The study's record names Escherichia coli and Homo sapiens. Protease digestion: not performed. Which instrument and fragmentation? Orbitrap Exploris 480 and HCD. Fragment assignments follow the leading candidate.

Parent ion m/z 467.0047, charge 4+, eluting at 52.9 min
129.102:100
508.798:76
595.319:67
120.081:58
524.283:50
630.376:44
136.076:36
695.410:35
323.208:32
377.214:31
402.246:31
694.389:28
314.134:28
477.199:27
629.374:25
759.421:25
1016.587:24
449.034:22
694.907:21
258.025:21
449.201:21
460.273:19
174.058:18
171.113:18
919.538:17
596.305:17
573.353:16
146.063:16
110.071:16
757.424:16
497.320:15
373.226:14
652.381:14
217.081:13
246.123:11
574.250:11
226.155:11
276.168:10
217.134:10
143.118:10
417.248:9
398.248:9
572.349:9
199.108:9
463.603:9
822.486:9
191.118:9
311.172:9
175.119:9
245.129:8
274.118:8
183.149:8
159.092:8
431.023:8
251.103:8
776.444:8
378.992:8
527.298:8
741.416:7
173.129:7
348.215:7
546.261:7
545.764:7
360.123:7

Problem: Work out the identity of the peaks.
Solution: {"imm(F)": 120.081, "imm(Y)": 136.076, "a2": 171.113, "y1": 175.119, "b2": 199.108, "TD internal": 217.081, "PF-CO internal": 217.134, "KP internal": 226.155, "PF internal": 245.129, "y2": 276.168, "b3": 314.134, "KPP internal": 323.208, "PFK internal": 373.226, "y3": 377.214, "a4": 449.201, "y8++": 460.273, "y12+++": 463.603, "b4": 477.199, "y9++": 508.798, "y4": 524.283, "b5": 574.250, "y5": 595.319, "y6": 694.389, "y12++": 694.907, "y12++ isotope": 695.410, "y13++": 776.444, "y7": 822.486, "y8": 919.538, "y9": 1016.587}

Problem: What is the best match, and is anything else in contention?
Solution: PTDYPFKPPKVAFTTR
How sure: almost certain

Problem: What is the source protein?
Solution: Ubiquitin-conjugating enzyme E2 D2 (UBE2D2, P62837, Homo sapiens), residues 57 to 72; the same sequence is also encoded elsewhere (other genes: 1).

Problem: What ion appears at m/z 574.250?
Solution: The annotation at m/z 574.250 is b5, which stands for the first 5 residues (PTDYP), charge 1+.

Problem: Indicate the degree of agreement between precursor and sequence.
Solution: From the calculated m/z, 467.0044, an error of +0.7 ppm follows.